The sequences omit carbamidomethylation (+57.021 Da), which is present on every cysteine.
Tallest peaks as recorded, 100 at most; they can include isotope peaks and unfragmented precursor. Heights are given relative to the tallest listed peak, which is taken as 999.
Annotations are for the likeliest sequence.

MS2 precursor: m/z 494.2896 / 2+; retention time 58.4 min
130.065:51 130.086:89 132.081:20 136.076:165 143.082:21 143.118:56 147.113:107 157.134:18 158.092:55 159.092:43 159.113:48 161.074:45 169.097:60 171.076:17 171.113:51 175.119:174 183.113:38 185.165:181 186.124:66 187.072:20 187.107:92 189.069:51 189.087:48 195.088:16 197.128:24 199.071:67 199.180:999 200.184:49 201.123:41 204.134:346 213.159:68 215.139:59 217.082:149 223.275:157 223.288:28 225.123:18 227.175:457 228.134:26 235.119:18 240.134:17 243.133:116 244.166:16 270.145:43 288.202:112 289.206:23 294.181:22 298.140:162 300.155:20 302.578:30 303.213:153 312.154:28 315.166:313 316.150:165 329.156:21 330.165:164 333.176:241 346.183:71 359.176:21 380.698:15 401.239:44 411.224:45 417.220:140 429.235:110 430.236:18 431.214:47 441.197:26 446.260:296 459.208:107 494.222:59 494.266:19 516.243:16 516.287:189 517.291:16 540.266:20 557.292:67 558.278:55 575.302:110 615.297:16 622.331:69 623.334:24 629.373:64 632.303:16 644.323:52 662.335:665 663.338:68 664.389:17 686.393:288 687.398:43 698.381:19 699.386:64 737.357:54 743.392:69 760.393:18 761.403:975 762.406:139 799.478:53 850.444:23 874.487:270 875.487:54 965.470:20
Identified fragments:
| m/z | ion |
|---|---|
| 147.11 | y1 |
| 204.13 | y2 |
| 333.18 | y3 |
| 446.26 | y4 |
| 575.30 | y5 |
| 662.34 | y6 |
| 761.40 | y7 |
| 874.49 | y8 |
| 227.18 | b2 |
| 130.09 | y1-NH3 |
| 186.12 | y2-H2O |
| 187.11 | y2-NH3 |
| 315.17 | y3-H2O |
| 316.15 | y3-NH3 |
| 429.24 | y4-NH3 |
| 557.29 | y5-H2O |
| 558.28 | y5-NH3 |
| 644.32 | y6-H2O |
| 743.39 | y7-H2O |
| 199.18 | a2 |
| 185.17 | internal LV-CO |
| 187.07 | internal EG |
| 189.09 | internal SE-CO |
| 199.07 | internal SE-H2O |
| 213.16 | internal LV |
| 215.14 | internal EL-CO |
| 217.08 | internal SE |
| 225.12 | internal EL-H2O |
| 243.13 | internal EL |
| 300.16 | internal LEG |
| 312.15 | internal SEL-H2O |
| 330.17 | internal SEL |
| 459.21 | internal SELE |
| 200.18 | a2 isotope |
| 430.24 | y4-NH3 isotope |
| 663.34 | y6 isotope |
| 762.41 | y7 isotope |
| 875.49 | y8 isotope |
Peptide call: ILVSELEGK - 99%
Elemental formula: C44H78N10O15; Precursor mass error: -0.2 ppm; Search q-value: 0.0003; Order not shown by the fragments: none

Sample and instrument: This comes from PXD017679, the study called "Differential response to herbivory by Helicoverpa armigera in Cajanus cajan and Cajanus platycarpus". The sample comes from Cajanus cajan. Leaf proteomes of pod borer susceptible Cajanus cajan and resistant wild relative Cajanus platycarpus are compared after Helicoverpa armigera herbivory. The design likely includes control and herbivore-fed leaves at time points such as 96 h. Sample details: material: leaf. Protease used: trypsin. Spectra were acquired on Q Exactive HF.